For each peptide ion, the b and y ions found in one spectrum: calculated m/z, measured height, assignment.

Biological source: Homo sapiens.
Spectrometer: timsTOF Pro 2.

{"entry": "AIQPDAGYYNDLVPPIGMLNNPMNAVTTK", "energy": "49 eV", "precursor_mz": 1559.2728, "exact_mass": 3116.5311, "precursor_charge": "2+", "peak_list": [[861.450, 100, "y8"], [1093.495, 55, "b10"], [1202.620, 10, "y11"], [1420.674, 55, "b13"], [1697.871, 81, "y16"]]}

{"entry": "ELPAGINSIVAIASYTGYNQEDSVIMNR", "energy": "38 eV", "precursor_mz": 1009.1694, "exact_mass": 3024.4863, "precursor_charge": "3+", "peak_list": [[340.187, 9, "b3"], [420.202, 56, "y3"], [468.245, 26, "b5"], [533.286, 57, "y4"], [546.261, 82, "y9^2+"], [581.329, 33, "b6"], [713.325, 55, "y12^2+"], [719.387, 38, "y6"], [782.404, 51, "b8"], [834.414, 45, "y7"], [845.380, 34, "y14^2+"], [895.488, 39, "b9"], [924.415, 36, "y16^2+"], [963.456, 43, "y8"], [1016.476, 38, "y18^2+"], [1065.594, 29, "b11"], [1091.515, 37, "y9"], [1178.678, 38, "b12"], [1205.558, 20, "y10"], [1223.089, 100, "y22^2+"], [1336.747, 48, "b14"], [1368.621, 22, "y11"]]}

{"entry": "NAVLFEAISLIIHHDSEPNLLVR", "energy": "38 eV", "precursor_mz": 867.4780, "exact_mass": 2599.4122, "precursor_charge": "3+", "peak_list": [[285.156, 88, "b3"], [398.240, 58, "b4"], [545.308, 23, "b5"], [711.451, 55, "y6"], [871.981, 60, "y15^2+"], [928.523, 98, "y16^2+"], [964.042, 58, "y17^2+"], [1028.563, 63, "y18^2+"], [1102.097, 100, "y19^2+"], [1107.581, 9, "b20^2+"], [1158.639, 77, "y20^2+"]]}

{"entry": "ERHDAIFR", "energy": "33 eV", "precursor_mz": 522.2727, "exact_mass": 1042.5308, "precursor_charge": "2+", "peak_list": [[322.187, 94, "y2"], [506.309, 25, "y4"], [609.274, 100, "b5"], [621.336, 48, "y5"], [722.358, 56, "b6"], [758.394, 52, "y6"], [869.426, 25, "b7"]]}

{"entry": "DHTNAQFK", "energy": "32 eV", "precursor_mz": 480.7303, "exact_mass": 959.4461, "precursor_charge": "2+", "peak_list": [[253.093, 100, "b2"], [294.181, 4, "y2"], [354.141, 22, "b3"], [539.221, 44, "b5"], [607.320, 29, "y5"], [667.279, 25, "b6"], [708.367, 4, "y6"]]}

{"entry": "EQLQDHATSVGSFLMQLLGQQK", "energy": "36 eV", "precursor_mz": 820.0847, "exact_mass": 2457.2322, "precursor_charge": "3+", "peak_list": [[371.193, 72, "b3"], [460.251, 78, "y4"], [573.336, 43, "y5"], [603.339, 73, "y10^2+"], [627.292, 98, "b12^2+"], [686.420, 76, "y6"], [757.368, 88, "b14^2+"], [814.478, 71, "y7"], [822.888, 67, "b15^2+"], [945.519, 55, "y8"], [1058.603, 24, "y9"], [1253.576, 54, "b12"], [1400.644, 100, "b13"]]}

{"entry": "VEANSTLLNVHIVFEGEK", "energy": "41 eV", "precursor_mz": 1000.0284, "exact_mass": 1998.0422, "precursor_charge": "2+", "peak_list": [[414.198, 100, "b4"], [462.219, 56, "y4"], [609.288, 93, "y5"], [828.446, 53, "b8"], [942.489, 72, "b9"], [1041.557, 12, "b10"], [1057.568, 31, "y9"], [1171.611, 43, "y10"], [1178.616, 82, "b11"], [1397.779, 15, "y12"], [1666.880, 14, "b15"]]}

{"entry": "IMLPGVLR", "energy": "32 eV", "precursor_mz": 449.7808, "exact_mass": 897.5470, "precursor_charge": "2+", "peak_list": [[245.132, 20, "b2"], [288.203, 13, "y2"], [387.271, 12, "y3"], [444.293, 20, "y4"], [541.346, 100, "y5"], [654.430, 21, "y6"], [785.470, 26, "y7"]]}

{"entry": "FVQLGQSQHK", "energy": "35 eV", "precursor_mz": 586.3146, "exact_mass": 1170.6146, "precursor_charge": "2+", "peak_list": [[284.172, 50, "y2"], [375.203, 89, "b3"], [499.262, 70, "y4"], [627.321, 34, "y5"], [684.342, 57, "y6"], [797.426, 100, "y7"], [925.485, 38, "y8"]]}

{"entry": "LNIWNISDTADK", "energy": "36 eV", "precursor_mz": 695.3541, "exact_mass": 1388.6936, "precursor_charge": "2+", "peak_list": [[262.140, 28, "y2"], [341.218, 27, "b3"], [434.225, 69, "y4"], [636.284, 100, "y6"], [749.368, 60, "y7"], [863.411, 27, "y8"], [1049.490, 62, "y9"]]}

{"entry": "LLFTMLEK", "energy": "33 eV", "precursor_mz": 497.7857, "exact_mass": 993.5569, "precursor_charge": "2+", "peak_list": [[276.155, 25, "y2"], [389.239, 100, "y3"], [520.280, 33, "y4"], [606.332, 45, "b5"], [621.328, 27, "y5"], [768.396, 51, "y6"], [881.480, 31, "y7"]]}

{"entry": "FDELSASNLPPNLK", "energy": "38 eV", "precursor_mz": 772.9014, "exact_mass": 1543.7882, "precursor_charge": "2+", "peak_list": [[263.103, 97, "b2"], [392.145, 75, "b3"], [471.293, 99, "y4"], [568.345, 77, "y5"], [592.261, 71, "b5"], [681.429, 68, "y6"], [864.373, 59, "b8"], [953.541, 93, "y9"], [977.457, 80, "b9"], [1040.573, 100, "y10"], [1282.700, 43, "y12"]]}